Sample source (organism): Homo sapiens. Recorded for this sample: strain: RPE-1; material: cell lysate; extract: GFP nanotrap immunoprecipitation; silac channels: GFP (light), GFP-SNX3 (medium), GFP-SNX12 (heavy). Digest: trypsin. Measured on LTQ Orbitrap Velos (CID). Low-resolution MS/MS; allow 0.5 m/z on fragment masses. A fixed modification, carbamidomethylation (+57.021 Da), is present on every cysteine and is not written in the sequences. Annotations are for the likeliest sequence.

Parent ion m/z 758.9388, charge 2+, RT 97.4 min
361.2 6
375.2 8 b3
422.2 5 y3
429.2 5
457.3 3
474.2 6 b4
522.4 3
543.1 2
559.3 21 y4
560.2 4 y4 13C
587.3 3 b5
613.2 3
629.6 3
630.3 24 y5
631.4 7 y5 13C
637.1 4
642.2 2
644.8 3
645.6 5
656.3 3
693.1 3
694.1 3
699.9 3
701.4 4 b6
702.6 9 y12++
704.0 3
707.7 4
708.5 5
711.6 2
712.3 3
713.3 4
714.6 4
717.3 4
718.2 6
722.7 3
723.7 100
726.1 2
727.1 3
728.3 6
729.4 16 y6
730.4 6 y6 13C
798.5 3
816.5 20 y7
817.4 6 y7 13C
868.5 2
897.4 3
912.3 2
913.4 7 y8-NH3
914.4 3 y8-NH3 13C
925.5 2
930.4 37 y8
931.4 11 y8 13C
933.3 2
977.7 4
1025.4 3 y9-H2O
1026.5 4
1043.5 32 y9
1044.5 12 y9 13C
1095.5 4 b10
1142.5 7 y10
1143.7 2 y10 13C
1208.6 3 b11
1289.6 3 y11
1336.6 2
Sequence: INFVLNSVAHLQR[Label:13C(6)]
Confidence: 0.99
Runners-up: none close
Elemental formula: C62[13C]6H111N21O18
Error: +0.9 ppm
Cleavages seen: 11 of 12
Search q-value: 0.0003
Protein: TELO2-interacting protein 1 homolog (TTI1, O43156)
Location: 415-427
Species: Homo sapiens
Precursor neutral mass: 1515.863 Da
Residues whose order the peaks leave open: Q12-R13